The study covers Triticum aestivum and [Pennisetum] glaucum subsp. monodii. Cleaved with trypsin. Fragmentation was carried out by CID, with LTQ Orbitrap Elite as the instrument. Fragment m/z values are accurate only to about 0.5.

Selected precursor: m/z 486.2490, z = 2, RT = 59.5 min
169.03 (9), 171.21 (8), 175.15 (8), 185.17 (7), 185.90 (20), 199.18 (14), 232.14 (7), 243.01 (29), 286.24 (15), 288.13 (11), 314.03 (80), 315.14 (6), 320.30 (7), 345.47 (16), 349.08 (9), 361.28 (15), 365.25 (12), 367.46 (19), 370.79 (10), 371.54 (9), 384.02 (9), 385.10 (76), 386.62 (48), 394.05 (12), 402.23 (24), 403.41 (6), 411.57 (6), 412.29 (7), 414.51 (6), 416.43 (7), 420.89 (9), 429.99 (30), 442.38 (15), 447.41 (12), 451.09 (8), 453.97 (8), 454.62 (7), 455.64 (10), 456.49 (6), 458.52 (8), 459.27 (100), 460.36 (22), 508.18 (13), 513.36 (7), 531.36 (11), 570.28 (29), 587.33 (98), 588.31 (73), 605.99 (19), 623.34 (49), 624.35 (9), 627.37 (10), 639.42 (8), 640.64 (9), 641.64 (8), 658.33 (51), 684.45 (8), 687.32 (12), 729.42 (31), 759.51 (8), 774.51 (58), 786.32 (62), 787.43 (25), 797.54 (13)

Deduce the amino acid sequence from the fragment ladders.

For the precursor at m/z 486.2490 in charge state 2+, the neutral mass is 970.483 Da.

Beginning at water plus a proton (19.018), read the y ions from the C-terminus:
y1 175.15: +156.13 = R
y2 288.13: +112.98 = L/I
y ion 402.23: +114.10 = maybe N, or G + G
y ion 459.27: +57.04 = G
y ion 587.33: +128.06 = K/Q
y ion 658.33: +71.00 = A
y ion 729.42: +71.09 = A
The gap from the last y ion to the whole peptide (MH+) is 242.07, which corresponds to possibly E + L/I, or K/Q + N

b ladder, starting at 1.007 for a proton, read from the N-terminus:
b2 243.01: +242.00 = possibly E + L/I, or K/Q + N
b3 314.03: +71.02 = A
b4 385.10: +71.07 = A
b5 513.36: +128.26 = K/Q
b6 570.28: +56.92 = G
b7 627.37: +57.09 = G
b8 684.45: +57.08 = G
Last b ion to MH+ minus water: 269.03 = possibly L/I + R

These singly charged ions give only part of the sequence: [gap 242.00]AA(K/Q)GGGLR. L = Leu or Ile.

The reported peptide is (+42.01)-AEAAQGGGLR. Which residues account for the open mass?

(+42.01)-AE weighs 242.090, for the gap of 242.00.
The whole peptide comes to 970.483 Da, against 970.483 measured.

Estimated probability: 0.99
Ions assigned:
m/z 175.15: y1
m/z 288.13: y2
m/z 402.23: y4
m/z 459.27: y5
m/z 587.33: y6
m/z 658.33: y7
m/z 729.42: y8
m/z 365.25: y8^2
m/z 243.01: b2
m/z 314.03: b3
m/z 385.10: b4
m/z 513.36: b5
m/z 570.28: b6
m/z 627.37: b7
m/z 684.45: b8
m/z 403.41: y4 M+1
m/z 460.36: y5 M+1